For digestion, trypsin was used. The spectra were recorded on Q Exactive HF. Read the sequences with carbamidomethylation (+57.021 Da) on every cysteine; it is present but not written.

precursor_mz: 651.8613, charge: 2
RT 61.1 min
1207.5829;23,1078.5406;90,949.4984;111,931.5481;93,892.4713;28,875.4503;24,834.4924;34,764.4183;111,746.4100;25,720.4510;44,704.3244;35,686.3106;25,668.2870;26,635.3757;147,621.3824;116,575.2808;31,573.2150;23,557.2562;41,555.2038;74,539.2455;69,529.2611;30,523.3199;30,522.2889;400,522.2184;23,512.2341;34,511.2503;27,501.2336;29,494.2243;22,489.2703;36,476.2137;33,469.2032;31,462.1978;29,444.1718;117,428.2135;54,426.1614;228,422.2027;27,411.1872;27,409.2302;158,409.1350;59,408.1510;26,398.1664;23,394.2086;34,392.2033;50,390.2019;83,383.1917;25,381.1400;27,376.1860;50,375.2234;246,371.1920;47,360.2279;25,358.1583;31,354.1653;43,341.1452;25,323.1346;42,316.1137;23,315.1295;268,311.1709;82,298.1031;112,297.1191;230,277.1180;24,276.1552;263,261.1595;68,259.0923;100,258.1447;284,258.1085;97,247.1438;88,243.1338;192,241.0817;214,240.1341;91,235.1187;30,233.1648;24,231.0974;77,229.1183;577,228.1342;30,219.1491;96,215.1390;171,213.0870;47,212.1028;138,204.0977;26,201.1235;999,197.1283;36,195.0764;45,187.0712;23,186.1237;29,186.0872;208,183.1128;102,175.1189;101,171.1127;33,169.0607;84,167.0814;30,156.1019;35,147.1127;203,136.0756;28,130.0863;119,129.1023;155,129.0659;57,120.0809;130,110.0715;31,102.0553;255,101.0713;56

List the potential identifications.
IEEPNVVLPHR
Reliability: 99%

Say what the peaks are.
175.1189 = y1 | 409.2302 = y3 | 621.3824 = y5 | 720.4510 = y6 | 834.4924 = y7 | 931.5481 = y8 | 243.1338 = b2 | 392.2033 = y3-NH3 | 522.2889 = y9-NH3++ | 354.1653 = b3-H2O | 215.1390 = a2 | 102.0553 = imm. E | 110.0715 = imm. H